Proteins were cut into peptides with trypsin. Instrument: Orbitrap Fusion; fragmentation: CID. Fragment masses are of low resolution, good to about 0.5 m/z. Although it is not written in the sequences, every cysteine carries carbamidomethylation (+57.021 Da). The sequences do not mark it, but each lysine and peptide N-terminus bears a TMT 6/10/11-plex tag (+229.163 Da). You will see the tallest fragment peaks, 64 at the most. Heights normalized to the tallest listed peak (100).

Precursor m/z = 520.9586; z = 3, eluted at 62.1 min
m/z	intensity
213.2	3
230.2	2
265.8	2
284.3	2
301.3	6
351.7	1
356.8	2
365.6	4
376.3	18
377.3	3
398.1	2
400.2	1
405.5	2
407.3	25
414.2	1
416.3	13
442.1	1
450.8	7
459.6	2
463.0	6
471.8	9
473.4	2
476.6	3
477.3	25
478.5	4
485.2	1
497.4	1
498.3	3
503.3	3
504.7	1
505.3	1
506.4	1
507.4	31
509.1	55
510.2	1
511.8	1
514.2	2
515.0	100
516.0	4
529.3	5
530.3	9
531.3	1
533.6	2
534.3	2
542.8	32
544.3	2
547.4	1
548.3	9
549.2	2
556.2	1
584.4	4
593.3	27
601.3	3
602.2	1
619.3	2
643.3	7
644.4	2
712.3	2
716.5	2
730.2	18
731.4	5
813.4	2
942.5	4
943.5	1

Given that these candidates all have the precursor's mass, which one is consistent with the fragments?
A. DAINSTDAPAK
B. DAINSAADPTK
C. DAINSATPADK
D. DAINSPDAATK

Answer: D, DAINSPDAATK. The b and y ions that match come to 8 for A, 7 for B, 6 for C and 10 for D.

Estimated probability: 0.99
What each peak is: 515.0 is precursor-H2O+++, 542.8 is b9++, 507.4 is b8++, 593.3 is b10++, 407.3 is y6-H2O++, 477.3 is y2+, 730.2 is b5+, 376.3 is y1+, 416.3 is y6++ or b2+, 471.8 is b7++, 548.3 is y3+, 530.3 is y3-H2O+, 643.3 is b4+, 450.8 is y7-H2O++, 731.4 is b5+ 13C, 529.3 is b3+, 478.5 is y2+ 13C, 584.4 is b10-H2O++, 365.6 is b5++, 942.5 is b7+, 498.3 is b8-H2O++, 601.3 is y4-H2O+, 377.3 is y1+ 13C, 644.4 is b4+ 13C, 549.2 is y3+ 13C, 943.5 is b7+ 13C, 531.3 is y3-H2O+ 13C, 602.2 is y4-H2O+ 13C